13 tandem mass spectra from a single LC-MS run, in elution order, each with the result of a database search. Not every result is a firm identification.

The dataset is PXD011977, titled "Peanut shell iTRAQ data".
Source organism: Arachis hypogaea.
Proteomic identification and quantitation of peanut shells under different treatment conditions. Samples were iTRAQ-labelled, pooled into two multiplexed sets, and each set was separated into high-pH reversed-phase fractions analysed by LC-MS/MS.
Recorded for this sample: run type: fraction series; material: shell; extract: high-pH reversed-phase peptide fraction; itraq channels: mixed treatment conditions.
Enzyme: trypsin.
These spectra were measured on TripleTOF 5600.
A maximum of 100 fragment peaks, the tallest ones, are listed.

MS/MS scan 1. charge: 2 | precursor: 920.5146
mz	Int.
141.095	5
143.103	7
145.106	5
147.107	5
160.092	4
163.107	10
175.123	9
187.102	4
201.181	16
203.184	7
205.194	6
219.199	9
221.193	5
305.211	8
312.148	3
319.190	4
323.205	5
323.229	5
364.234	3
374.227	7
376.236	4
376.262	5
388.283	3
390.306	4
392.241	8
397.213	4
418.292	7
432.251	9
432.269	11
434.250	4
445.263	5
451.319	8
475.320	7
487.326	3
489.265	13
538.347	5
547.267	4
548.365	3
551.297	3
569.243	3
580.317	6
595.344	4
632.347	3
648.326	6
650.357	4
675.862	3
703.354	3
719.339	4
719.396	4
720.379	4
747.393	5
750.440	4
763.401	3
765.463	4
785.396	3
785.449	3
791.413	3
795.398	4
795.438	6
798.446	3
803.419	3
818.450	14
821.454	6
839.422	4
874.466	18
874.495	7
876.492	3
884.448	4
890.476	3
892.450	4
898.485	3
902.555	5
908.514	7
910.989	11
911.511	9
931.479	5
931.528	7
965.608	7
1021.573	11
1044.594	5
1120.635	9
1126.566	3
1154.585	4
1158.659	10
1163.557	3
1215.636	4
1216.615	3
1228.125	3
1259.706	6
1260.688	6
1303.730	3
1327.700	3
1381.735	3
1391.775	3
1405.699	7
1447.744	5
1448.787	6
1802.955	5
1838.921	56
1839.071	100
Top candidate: (+304.21)-SSTTNILVATDVASR via the M+1 peak
How sure: 99%
Competing matches: nothing close
Modified residues: an iTRAQ 8-plex tag on the N-terminus
Molecular formula: C70[13C]7H135N22[15N]O28
Intensity explained: 20%
Neutral mass: 1839.015 Da (M+1 peak)
Marked peaks: tag ion (305.21) | b1 (392.24) | y4 (432.25) | b3 (580.32) | y6 (648.33) | b5 (795.40) | y8 (818.45) | b6-H2O (890.48) | b6 (908.51) | prec-H2O++ (910.99) | prec-NH3++ (911.51) | y9 (931.53) | b7 (1021.57) | y10 (1044.59) | b8 (1120.64) | y11 (1158.66) | y12 (1259.71) | y14 (1447.74)

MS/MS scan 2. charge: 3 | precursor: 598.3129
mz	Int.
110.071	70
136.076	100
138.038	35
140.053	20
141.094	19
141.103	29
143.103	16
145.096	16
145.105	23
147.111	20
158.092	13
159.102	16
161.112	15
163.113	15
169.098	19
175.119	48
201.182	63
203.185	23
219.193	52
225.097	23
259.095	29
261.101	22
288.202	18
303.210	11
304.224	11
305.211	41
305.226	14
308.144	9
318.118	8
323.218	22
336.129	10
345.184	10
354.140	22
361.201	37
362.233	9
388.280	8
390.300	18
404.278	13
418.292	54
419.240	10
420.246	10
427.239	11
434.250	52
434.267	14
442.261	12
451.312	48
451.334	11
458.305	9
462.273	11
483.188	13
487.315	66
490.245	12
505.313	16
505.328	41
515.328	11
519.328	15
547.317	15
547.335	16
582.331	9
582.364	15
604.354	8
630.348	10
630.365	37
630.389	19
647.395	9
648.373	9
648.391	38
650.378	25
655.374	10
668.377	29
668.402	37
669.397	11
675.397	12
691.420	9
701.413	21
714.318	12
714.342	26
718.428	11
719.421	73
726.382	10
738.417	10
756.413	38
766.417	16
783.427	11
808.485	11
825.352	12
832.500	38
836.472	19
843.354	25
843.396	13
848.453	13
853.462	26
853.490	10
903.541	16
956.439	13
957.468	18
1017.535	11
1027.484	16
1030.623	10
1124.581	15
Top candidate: (+304.21)-ISYPAIESHEWR via the M+1 peak
How sure: 99%
Competing matches: nothing close
Modified residues: an iTRAQ 8-plex tag on the N-terminus
Molecular formula: C75[13C]7H122N21[15N]O23
Intensity explained: 31%
Neutral mass: 1791.917 Da (M+1 peak)
Marked peaks: imm. H (110.07) | imm. Y (136.08) | y1-NH3 (158.09) | y1 (175.12) | tag ion (305.21) | ESH-H2O internal (336.13) | ESH internal (354.14) | y2 (361.20) | a1 (390.30) | b1 (418.29) | b2-H2O (487.32) | y3 (490.25) | b2 (505.33) | b3-H2O (650.38) | b3 (668.40) | y5 (714.34) | a5 (808.49) | y6-H2O (825.35) | b5 (836.47) | y8 (1027.48)

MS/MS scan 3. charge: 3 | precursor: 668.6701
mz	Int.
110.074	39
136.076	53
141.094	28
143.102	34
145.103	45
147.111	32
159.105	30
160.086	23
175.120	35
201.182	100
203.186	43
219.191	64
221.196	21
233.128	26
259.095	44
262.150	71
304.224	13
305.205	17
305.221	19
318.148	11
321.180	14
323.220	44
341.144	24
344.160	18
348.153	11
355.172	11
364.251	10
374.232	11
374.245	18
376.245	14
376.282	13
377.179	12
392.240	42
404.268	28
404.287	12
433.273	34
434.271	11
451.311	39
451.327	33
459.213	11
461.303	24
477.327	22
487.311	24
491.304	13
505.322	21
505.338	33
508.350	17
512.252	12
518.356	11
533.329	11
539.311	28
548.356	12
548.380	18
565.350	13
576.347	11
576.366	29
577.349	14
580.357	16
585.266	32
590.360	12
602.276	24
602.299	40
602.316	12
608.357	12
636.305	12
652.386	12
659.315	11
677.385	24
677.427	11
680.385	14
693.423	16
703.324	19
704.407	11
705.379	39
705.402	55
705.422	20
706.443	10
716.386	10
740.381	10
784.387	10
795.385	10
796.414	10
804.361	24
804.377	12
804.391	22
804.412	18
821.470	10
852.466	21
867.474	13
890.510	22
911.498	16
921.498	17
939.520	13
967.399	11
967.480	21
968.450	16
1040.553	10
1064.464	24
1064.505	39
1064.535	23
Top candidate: (+304.21)-SLAEFSPYTTPQDSR via the M+1 peak
How sure: 99%
Competing matches: nothing close
Modified residues: an iTRAQ 8-plex tag on the N-terminus
Molecular formula: C81[13C]7H135N22[15N]O30
Intensity explained: 28%
Protein: Apoptosis inhibitor 5 (Ahy_A03g011478, A0A445DQT5)
Neutral mass: 2002.988 Da (M+1 peak)
Marked peaks: imm. Y (136.08) | y1 (175.12) | y2 (262.15) | PQD internal (341.14) | AEF internal (348.15) | a1 (364.25) | y3 (377.18) | b1 (392.24) | a2 (477.33) | b2-H2O (487.31) | b2 (505.32) | a3 (548.38) | b3 (576.37) | y5-NH3 (585.27) | y5 (602.30) | y6 (703.32) | b4 (705.40) | y7 (804.39) | b5 (852.47) | b6-H2O (921.50) | b6 (939.52) | y9 (1064.51)

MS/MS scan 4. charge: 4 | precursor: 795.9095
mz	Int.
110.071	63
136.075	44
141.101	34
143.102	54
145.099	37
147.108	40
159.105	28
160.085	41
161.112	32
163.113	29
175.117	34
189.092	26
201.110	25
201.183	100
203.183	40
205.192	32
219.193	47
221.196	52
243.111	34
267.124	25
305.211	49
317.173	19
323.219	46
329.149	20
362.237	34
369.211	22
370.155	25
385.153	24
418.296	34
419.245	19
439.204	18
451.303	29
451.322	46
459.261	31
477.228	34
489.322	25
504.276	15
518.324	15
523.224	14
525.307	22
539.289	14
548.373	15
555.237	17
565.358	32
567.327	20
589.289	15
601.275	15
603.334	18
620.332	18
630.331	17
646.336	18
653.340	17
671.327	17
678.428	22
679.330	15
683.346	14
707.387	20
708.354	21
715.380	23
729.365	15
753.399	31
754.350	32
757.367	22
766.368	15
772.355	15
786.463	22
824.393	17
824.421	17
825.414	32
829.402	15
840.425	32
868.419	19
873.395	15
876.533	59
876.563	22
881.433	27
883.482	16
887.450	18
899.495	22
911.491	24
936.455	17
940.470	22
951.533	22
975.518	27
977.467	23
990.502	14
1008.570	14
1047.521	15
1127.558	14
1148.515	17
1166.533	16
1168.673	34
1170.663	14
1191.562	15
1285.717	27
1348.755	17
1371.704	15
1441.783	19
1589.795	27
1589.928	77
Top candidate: (+304.21)-GYGGNAGSNTQAPSIADPGHFPTLGGK(+304.21) via the M+1 peak
How sure: 25%
Competing matches: (+304.21)-GYGGNAGSN(+0.98)TQAPSIADPGHFPTLGGK(+304.21) [25%]
The extra dalton could be deamidation or an isotope peak.
Neutral mass: 3179.609 Da (M+1 peak)
Marked peaks under the best match: imm. H (110.07) | imm. Y (136.08) | tag ion (305.21) | b1 (362.24) | y1 (451.32) | b2 (525.31) | y3 (565.36) | y11++ (715.38) | b6 (824.42) | y6 (876.53) | b7 (881.43) | y15++ (899.50) | b10-NH3 (1166.53)

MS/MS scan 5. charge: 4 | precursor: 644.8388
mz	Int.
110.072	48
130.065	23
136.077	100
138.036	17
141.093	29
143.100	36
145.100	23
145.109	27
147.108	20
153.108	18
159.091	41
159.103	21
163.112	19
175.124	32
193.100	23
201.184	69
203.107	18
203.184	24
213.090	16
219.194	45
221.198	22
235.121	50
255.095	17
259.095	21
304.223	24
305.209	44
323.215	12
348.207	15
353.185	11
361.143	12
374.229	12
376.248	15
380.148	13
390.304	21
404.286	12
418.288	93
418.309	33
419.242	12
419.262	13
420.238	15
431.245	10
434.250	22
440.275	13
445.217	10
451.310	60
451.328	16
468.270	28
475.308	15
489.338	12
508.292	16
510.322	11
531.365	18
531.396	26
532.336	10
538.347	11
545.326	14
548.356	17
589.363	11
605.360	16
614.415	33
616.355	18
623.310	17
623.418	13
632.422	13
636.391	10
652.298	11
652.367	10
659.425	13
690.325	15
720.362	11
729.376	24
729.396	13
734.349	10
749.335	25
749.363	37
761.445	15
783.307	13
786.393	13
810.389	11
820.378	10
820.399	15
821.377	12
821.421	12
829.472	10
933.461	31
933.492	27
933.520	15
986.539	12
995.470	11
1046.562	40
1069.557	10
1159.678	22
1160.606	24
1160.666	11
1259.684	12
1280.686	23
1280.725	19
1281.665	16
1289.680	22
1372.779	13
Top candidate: (+304.21)-LITEADGYQPHLIAPEQGYR via the M+1 peak
How sure: 65%
Competing matches: (+304.21)-LITEADGYQ(+0.98)PHLIAPEQGYR [5%]
The extra dalton could be deamidation or an isotope peak.
Neutral mass: 2575.326 Da (M+1 peak)
Marked peaks under the best match: imm. H (110.07) | imm. Y (136.08) | a1 (390.30) | b3-H2O (614.42) | b3 (632.42) | y5 (652.30) | y6 (749.36) | y13++ (786.39) | y7 (820.40) | y8 (933.49) | b7-H2O (986.54) | y9 (1046.56) | y11 (1280.69)

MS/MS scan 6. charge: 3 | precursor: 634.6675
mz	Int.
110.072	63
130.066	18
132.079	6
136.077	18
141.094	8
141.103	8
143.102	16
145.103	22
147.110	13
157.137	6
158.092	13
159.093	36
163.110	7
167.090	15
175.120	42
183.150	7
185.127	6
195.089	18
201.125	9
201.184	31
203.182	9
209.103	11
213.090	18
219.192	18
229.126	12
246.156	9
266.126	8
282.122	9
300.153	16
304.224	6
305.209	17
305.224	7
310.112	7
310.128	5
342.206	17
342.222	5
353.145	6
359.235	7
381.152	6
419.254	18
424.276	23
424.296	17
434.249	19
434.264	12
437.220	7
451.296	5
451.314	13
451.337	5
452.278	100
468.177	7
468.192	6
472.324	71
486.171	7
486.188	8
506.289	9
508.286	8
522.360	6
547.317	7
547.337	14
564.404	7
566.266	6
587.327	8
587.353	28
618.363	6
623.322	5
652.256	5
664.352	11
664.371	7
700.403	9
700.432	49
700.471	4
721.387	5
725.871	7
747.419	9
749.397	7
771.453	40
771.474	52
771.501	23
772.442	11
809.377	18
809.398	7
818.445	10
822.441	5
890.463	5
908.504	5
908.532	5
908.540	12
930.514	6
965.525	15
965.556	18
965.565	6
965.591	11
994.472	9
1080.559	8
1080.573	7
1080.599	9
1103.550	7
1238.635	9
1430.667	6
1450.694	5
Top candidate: (+304.21)-FPN(+0.98)GTN(+0.98)GHALDILAR
How sure: 95%
Competing matches: nothing close
Modified residues: an iTRAQ 8-plex tag on the N-terminus, deamidation on N3 and deamidation on N6
Molecular formula: C77[13C]7H132N23[15N]O26
Intensity explained: 43%
Protein: Xaa-Pro aminopeptidase P (Ahy_B05g079414, A0A444Z9S5)
Neutral mass: 1900.981 Da
Marked peaks: imm. H (110.07) | y1-NH3 (158.09) | y1 (175.12) | y2-NH3 (229.13) | y2 (246.16) | GHA internal (266.13) | ALD internal (300.15) | tag ion (305.21) | N(+0.98)GH internal (310.11) | y6-NH3++ (342.21) | y3 (359.24) | N(+0.98)GHA internal (381.15) | b1 (452.28) | y4 (472.32) | b8++ (566.27) | y5 (587.35) | b3 (664.35) | y6 (700.43) | b4 (721.39) | y14++ (725.87) | y7 (771.47) | b5 (822.44) | y8 (908.53) | y9 (965.56) | b7 (994.47) | y10 (1080.57) | y12 (1238.64) | b11 (1430.67)

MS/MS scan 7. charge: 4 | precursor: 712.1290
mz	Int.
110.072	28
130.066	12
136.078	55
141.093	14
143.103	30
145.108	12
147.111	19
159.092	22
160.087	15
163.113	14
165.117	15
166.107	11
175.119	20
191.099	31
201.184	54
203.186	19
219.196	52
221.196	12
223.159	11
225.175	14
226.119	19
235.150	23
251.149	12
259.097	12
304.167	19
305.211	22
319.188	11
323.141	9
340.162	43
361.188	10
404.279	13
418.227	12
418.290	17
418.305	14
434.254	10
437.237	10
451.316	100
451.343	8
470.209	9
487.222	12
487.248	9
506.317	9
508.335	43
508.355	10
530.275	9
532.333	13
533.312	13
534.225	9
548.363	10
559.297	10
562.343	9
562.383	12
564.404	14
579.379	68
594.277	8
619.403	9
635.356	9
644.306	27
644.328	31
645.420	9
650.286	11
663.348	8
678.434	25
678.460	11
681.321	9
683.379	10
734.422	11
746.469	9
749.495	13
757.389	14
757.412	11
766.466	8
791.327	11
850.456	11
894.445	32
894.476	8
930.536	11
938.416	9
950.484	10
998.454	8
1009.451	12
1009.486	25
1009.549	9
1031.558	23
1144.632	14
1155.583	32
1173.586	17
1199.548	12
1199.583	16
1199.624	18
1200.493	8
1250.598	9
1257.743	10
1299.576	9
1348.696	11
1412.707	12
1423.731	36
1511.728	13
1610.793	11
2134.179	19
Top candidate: VYDEELQEGHVLVVPQNFAVAGK(+304.21)
How sure: 90%
Competing matches: nothing close
Modified residues: an iTRAQ 8-plex tag on K23
Molecular formula: C122[13C]7H201N32[15N]O39
Intensity explained: 24%
Neutral mass: 2844.487 Da
Marked peaks: imm. H (110.07) | imm. Y (136.08) | tag ion (305.21) | y1 (451.32) | y2 (508.34) | y3-NH3 (562.34) | y3 (579.38) | b11++ (650.29) | y4 (678.43) | y5 (749.50) | b10 (1200.49) | b11 (1299.58) | b13 (1511.73) | b14 (1610.79)

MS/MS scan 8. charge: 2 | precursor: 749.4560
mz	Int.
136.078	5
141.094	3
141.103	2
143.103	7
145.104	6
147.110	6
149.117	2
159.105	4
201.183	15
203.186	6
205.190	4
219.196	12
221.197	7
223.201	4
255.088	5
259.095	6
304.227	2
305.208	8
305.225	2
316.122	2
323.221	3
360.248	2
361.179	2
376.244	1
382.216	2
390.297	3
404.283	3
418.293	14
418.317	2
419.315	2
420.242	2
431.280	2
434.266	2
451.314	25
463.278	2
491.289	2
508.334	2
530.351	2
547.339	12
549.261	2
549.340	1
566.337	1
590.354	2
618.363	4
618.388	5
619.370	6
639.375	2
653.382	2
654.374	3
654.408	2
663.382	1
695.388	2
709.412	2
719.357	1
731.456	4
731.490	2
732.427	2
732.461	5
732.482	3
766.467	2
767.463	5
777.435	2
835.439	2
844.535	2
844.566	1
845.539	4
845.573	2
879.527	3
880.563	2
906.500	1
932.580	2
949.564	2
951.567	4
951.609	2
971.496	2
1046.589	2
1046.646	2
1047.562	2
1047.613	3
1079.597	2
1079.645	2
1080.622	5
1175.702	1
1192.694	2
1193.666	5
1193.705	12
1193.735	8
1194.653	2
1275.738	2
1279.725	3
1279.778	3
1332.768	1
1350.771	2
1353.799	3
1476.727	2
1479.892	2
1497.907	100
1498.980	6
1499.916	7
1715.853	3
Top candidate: (+304.21)-IEALLSDK(+304.21) via the M+1 peak
How sure: 99%
Competing matches: nothing close
Modified residues: an iTRAQ 8-plex tag on the N-terminus and an iTRAQ 8-plex tag on K8
Molecular formula: C53[13C]14H117N15[15N]2O20
Intensity explained: 20%
Protein: Thioredoxin-like protein Clot (Ahy_A07g036163, A0A444Y1T0)
Neutral mass: 1496.897 Da (M+1 peak)
Marked peaks: a1 (390.30) | b1 (418.29) | y1 (451.31) | b2 (547.34) | y2 (566.34) | b3 (618.39) | y3 (653.38) | b4 (731.46) | b4 13C (732.46) | y4 (766.47) | y4 13C (767.46) | b5 (844.54) | b5 13C (845.54) | y5 (879.53) | y6-H2O (932.58) | b7 (1046.59) | y7 (1079.65)

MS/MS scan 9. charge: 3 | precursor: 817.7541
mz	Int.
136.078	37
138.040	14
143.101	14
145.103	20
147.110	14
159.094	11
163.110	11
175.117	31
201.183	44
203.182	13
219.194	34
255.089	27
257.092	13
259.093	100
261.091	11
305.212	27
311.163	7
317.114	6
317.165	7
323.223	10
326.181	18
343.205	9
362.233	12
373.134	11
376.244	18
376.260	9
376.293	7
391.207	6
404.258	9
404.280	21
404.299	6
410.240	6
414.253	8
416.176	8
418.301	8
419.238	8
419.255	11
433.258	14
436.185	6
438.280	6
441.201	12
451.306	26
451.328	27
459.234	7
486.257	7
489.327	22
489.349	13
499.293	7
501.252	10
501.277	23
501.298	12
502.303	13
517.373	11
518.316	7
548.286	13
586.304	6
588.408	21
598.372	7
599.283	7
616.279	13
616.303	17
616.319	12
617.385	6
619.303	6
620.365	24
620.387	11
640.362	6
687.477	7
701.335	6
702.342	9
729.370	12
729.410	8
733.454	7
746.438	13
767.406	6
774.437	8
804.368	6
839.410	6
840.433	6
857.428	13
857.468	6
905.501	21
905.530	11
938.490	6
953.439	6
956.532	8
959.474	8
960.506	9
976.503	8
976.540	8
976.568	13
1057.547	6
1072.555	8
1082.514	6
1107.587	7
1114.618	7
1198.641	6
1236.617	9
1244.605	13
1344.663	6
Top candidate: (+304.21)-AIMIGDAMETGTVQIN(+0.98)SAPAR
How sure: 98%
Competing matches: nothing close
Modified residues: an iTRAQ 8-plex tag on the N-terminus and deamidation on N16
Molecular formula: C96[13C]7H175N28[15N]O35S2
Intensity explained: 24%
Protein: NADP-dependent glyceraldehyde-3-phosphate dehydrogenase (Ahy_B01g055207, A0A445AVK1)
Neutral mass: 2450.240 Da
Marked peaks: y1 (175.12) | tag ion (305.21) | y3-NH3 (326.18) | y3 (343.21) | b1 (376.24) | y4 (414.25) | b2 (489.33) | y5 (501.28) | y6-NH3 (599.28) | y6 (616.30) | b3 (620.37) | y14-H2O++ (729.37) | b4 (733.45) | y8-NH3 (840.43) | y8 (857.43) | b6 (905.50) | y9-H2O (938.49) | y9 (956.53) | b7 (976.54) | y10 (1057.55) | b8 (1107.59) | b9 (1236.62) | y13 (1344.66)

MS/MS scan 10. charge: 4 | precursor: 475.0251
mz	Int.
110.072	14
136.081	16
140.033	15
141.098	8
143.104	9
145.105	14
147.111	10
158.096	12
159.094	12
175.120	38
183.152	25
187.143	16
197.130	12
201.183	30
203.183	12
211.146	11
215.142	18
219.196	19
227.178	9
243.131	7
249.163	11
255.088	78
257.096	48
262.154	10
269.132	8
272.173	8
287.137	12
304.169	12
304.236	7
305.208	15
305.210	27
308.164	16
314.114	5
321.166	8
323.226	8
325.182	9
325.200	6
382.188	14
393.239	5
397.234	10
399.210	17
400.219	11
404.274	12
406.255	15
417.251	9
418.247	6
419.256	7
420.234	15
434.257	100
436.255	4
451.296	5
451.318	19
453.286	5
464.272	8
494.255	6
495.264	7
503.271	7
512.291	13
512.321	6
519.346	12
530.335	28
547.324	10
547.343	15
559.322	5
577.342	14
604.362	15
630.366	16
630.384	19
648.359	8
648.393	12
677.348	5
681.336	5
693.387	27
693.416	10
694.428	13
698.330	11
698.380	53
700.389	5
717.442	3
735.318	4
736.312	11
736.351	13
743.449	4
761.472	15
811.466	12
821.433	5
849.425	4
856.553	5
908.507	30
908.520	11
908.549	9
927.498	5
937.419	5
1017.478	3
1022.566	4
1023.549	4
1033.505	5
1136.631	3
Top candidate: (+304.21)-EITLLN(+0.98)PIWIHSR
How sure: 80%
Competing matches: (+304.21)-EITLLNPIWIHSR via the M+1 peak [10%]
The extra dalton could be deamidation or an isotope peak.
Protein: Phytochrome (phyB, A0A109NWZ2)
Neutral mass: 1896.071 Da
Marked peaks under the best match: imm. H (110.07) | y1-NH3 (158.10) | imm. W (159.09) | y1 (175.12) | y2 (262.15) | y3-NH3 (382.19) | y6-H2O++ (397.23) | y3 (399.21) | a1 (406.26) | y10+++ (417.25) | b1 (434.26) | y4-NH3 (495.26) | y8-H2O++ (503.27) | y4 (512.29) | a2 (519.35) | b2 (547.34) | b3-H2O (630.38) | b3 (648.39) | y5-NH3 (681.34) | y5 (698.38) | b4-H2O (743.45) | b4 (761.47) | y6 (811.47) | b5-H2O (856.55) | y7 (908.51) | y8 (1023.55) | y9 (1136.63)

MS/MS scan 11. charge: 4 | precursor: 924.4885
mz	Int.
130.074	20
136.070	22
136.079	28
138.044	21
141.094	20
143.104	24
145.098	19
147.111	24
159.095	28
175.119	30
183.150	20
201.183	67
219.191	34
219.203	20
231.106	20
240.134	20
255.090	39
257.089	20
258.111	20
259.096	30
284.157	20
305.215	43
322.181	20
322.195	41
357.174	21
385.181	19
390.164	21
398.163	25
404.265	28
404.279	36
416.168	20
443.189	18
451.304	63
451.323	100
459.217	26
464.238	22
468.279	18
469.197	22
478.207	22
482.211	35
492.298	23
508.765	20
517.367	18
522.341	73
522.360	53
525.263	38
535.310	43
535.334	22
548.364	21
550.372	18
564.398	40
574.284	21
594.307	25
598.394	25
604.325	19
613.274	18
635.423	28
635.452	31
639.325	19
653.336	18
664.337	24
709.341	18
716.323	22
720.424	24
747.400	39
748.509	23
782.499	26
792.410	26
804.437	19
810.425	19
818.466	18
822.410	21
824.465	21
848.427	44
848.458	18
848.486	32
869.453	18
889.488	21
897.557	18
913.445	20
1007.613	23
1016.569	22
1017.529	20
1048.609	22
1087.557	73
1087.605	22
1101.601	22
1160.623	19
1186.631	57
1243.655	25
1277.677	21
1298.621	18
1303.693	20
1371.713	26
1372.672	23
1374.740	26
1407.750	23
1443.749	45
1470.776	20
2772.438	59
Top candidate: (+304.21)-VMPN(+0.98)TPAAVGEAASVMSLGGAATEEDANLIAK(+304.21)
How sure: 90%
Competing matches: nothing close
Modified residues: an iTRAQ 8-plex tag on the N-terminus, deamidation on N4 and an iTRAQ 8-plex tag on K32
Molecular formula: C144[13C]14H264N40[15N]2O54S2
Intensity explained: 19%
Protein: Pyrroline-5-carboxylate reductase (Ahy_A06g026881, A0A445CM34)
Neutral mass: 3693.925 Da
Marked peaks: b1 (404.28) | y1 (451.32) | y2 (522.36) | y3 (635.45) | b4 (747.40) | y4 (748.51) | b5 (848.46) | b8 (1087.56) | b9 (1186.63) | b10 (1243.66) | y10 (1407.75) | b12 (1443.75)

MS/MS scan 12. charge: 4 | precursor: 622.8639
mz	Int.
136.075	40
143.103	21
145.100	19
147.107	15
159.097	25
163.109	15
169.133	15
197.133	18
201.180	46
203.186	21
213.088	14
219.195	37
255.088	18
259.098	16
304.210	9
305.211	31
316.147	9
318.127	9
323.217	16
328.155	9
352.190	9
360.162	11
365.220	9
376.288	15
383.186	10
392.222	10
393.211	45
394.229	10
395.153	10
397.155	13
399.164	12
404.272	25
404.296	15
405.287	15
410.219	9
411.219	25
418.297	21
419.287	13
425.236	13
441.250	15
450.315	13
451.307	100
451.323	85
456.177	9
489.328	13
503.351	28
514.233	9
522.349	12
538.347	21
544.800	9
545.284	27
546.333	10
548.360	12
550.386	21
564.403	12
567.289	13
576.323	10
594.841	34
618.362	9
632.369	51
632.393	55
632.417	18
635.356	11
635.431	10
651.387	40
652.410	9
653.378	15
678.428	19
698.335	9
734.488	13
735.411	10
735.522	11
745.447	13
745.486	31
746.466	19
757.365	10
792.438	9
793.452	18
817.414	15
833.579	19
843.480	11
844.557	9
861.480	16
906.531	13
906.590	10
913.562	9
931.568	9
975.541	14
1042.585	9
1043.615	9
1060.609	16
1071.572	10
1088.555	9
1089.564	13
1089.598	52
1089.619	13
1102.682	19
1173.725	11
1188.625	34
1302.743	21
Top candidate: (+304.21)-VVEIVSELPDPVLDGAVK(+304.21) via the M+1 peak
How sure: 99%
Competing matches: nothing close
Modified residues: an iTRAQ 8-plex tag on the N-terminus and an iTRAQ 8-plex tag on K18
Molecular formula: C99[13C]14H191N25[15N]2O34
Intensity explained: 17%
Neutral mass: 2487.426 Da (M+1 peak)
Marked peaks: a1 (376.29) | y1 (451.32) | b2 (503.35) | y2 (550.39) | prec-NH3++++ (618.36) | b3 (632.39) | b4 (745.49) | b5 (844.56) | b6-H2O (913.56) | b6 (931.57) | y17++ (1042.59) | b7 (1060.61) | y8 (1102.68) | b8 (1173.73)

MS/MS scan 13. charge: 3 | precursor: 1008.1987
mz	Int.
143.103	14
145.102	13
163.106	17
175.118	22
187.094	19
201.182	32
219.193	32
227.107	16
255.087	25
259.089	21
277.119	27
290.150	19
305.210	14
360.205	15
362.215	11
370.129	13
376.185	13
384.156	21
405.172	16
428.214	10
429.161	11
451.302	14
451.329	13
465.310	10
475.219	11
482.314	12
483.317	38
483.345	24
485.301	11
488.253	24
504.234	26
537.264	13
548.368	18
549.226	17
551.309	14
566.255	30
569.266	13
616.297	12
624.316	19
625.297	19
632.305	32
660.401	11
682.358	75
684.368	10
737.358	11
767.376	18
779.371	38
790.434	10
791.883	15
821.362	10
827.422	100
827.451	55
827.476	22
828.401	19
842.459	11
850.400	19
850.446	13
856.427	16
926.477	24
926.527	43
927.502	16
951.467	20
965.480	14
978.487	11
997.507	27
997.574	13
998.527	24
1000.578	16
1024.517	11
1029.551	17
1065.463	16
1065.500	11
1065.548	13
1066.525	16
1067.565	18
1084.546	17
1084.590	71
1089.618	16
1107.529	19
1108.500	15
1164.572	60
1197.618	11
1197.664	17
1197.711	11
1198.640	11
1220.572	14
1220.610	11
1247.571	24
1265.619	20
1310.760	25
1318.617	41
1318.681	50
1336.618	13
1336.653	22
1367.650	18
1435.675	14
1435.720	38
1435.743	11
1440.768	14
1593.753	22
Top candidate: (+304.21)-M(+15.99)VMPGDNVTAVFELISAVPLEQGQR via the M+1 peak
How sure: 95%
Competing matches: nothing close
Modified residues: an iTRAQ 8-plex tag on the N-terminus and oxidation on M1
Molecular formula: C125[13C]7H217N34[15N]O41S2
Intensity explained: 25%
Neutral mass: 3021.574 Da (M+1 peak)
Marked peaks: y1 (175.12) | y3 (360.21) | VFE internal (376.19) | LEQG internal (428.21) | y4 (488.25) | b2 (551.31) | b3 (682.36) | y7 (827.45) | b6 (951.47) | b7 (1065.50) | y10-NH3 (1067.57) | y10 (1084.59) | b8 (1164.57) | y11 (1197.66) | b9 (1265.62) | y12 (1310.76) | b10 (1336.65) | b11 (1435.72)